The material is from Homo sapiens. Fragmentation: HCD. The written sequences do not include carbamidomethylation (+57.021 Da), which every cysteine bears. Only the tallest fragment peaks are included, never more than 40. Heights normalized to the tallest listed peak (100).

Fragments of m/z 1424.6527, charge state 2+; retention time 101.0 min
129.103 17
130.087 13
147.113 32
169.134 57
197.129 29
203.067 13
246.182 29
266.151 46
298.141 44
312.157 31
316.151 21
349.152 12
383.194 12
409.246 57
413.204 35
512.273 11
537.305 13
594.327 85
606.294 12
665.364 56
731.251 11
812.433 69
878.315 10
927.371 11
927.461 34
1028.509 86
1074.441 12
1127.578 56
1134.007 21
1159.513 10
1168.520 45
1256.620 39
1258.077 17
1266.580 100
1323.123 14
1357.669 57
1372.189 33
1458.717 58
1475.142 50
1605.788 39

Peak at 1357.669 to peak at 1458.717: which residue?
The interval measures 101.048 and matches threonine (T), residue mass 101.048.

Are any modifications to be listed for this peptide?
No, nothing to report.

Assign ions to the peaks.
147.113: y1 +K
246.182: y2 +V
409.246: y3 +Y
537.305: y4 +Q
594.327: y5 +G
665.364: y6 +A
812.433: y7 +F
927.461: y8 +D
1028.509: y9 +T
1127.578: y10 +V
1256.620: y11 +E
1357.669: y12 +T
1458.717: y13 +T
1605.788: y14 +F
129.103: y1-H2O
130.087: y1-NH3
169.134: int PV-CO
197.129: int PV
298.141: int VTD-H2O
312.157: int PVD
316.151: int VTD
349.152: int GQY
383.194: int PVDA

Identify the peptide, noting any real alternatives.
SLPVCPVDASGCFTTEVTDFAGQYVK (90%)

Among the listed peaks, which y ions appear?
y1, y2, y3, y4, y5, y6, y7, y8, y9, y10, y11, y12, y13 and y14.

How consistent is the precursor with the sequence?
Calc. m/z 1424.6620, error -6.6 ppm.

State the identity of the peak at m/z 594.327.
m/z 594.327 is assigned as y5, that is, the last 5 residues (GQYVK), charge 1+.